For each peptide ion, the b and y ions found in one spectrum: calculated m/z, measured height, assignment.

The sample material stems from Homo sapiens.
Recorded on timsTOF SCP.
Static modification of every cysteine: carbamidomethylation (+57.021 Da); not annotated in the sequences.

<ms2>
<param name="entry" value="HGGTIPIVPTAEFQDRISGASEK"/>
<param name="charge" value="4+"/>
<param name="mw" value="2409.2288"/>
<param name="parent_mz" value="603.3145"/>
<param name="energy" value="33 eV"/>
<MZ>282.150 353.157 388.227 466.241 563.294 676.378 775.446 782.394 818.402 847.463</MZ>
<i>1.000 0.425 0.231 0.993 0.254 0.343 0.739 0.366 0.448 0.537</i>
<ion>"b6++" "b4" "b8++" "b5" "b6" "b7" "b8" "b15++" "y15++" "y8"</ion>
</ms2>

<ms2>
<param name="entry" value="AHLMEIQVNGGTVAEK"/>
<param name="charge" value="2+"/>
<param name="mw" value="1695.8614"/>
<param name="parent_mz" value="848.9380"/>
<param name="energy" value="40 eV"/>
<MZ>322.187 582.270 604.330 695.354 775.394 874.463 922.482 1002.521</MZ>
<i>0.680 0.840 0.430 1.000 0.740 0.260 0.210 0.810</i>
<ion>"b3" "b5" "y6" "b6" "y8" "y9" "b8" "y10"</ion>
</ms2>

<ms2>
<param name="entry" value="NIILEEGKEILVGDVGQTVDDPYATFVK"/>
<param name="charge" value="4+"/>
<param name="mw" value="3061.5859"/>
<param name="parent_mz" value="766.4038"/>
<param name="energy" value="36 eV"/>
<MZ>228.134 341.218 393.250 413.229 454.302 470.742 494.297 513.777 565.334 570.319 583.345 626.861 676.395 692.343 712.388 728.398 825.451 904.494 905.947 940.477 955.017 1026.547 1055.504 1139.631 1252.715</MZ>
<i>0.821 0.468 0.480 0.619 0.052 0.497 0.434 0.809 1.000 0.676 0.625 0.601 0.809 0.422 0.503 0.601 0.116 0.491 0.538 0.607 0.376 0.324 0.382 0.561 0.353</i>
<ion>"b2" "b3" "y3" "y7++" "b4" "y8++" "y4" "b9++" "y5" "b10++" "b5" "b11++" "b12++" "y12++" "b6" "y6" "y7" "b17++" "y17++" "y8" "b18++" "b9" "y9" "b10" "b11"</ion>
</ms2>

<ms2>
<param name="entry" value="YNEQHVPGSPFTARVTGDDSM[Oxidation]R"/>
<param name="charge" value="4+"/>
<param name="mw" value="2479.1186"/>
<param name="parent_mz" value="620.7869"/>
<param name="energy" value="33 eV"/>
<MZ>205.097 336.640 386.175 399.158 407.156 409.186 524.213 535.215 562.262 612.786 672.274 686.320 734.846 771.342 792.881 855.399 896.378 925.416 973.463</MZ>
<i>0.294 0.364 0.066 0.364 0.074 0.331 0.235 0.390 0.327 0.353 1.000 0.801 0.404 0.548 0.382 0.474 0.202 0.033 0.246</i>
<ion>"y3++" "b5++" "b6++" "y7++" "b3" "y3" "y4" "b4" "y10++" "y11++" "b5" "y12++" "y13++" "b6" "b14++" "y16++" "y8" "b8" "y18++"</ion>
</ms2>

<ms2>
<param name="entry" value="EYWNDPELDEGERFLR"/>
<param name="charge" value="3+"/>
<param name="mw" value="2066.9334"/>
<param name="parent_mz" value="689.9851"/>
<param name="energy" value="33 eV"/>
<MZ>453.743 479.193 680.846 738.360 795.381 888.421</MZ>
<i>0.605 0.210 0.796 1.000 0.747 0.401</i>
<ion>"y7++" "b3" "y11++" "y12++" "y13++" "y14++"</ion>
</ms2>

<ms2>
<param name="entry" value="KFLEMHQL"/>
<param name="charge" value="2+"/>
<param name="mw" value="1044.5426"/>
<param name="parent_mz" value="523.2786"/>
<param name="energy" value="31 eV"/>
<MZ>260.160 397.219 518.297 528.260 649.338 657.302 770.387 786.397 917.455</MZ>
<i>0.326 0.451 0.383 1.000 0.342 0.337 0.415 0.394 0.264</i>
<ion>"y2" "y3" "b4" "y4" "b5" "y5" "y6" "b6" "y7"</ion>
</ms2>

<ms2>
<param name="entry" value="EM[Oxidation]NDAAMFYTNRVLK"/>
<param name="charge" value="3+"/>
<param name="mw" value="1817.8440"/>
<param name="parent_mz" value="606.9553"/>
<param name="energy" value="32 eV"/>
<MZ>260.197 359.265 447.264 506.155 515.366 520.798 577.192 586.318 621.837 629.409 648.229 657.355 714.869 730.457 771.890 779.270 893.520 926.338 1040.589 1171.629</MZ>
<i>0.712 0.562 0.831 0.531 0.475 0.500 0.425 0.456 0.612 0.387 0.550 0.737 0.575 1.000 0.244 0.669 0.344 0.419 0.056 0.288</i>
<ion>"y2" "y3" "y7++" "b4" "y4" "y8++" "b5" "y9++" "y10++" "y5" "b6" "y11++" "y12++" "y6" "y13++" "b7" "y7" "b8" "y8" "y9"</ion>
</ms2>